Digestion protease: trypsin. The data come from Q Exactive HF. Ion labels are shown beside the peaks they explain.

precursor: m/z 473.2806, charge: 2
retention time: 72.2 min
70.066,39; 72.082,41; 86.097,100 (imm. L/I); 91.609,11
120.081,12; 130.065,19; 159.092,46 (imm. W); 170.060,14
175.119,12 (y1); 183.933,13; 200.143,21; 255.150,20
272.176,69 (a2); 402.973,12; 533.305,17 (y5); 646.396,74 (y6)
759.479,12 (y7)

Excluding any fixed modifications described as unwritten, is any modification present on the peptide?
No, there is none to report.

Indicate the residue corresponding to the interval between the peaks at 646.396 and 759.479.
A residue mass of 113.084, that of leucine or isoleucine (L/I), matches the observed gap of 113.083.

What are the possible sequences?
WLLSTIGR (0.99)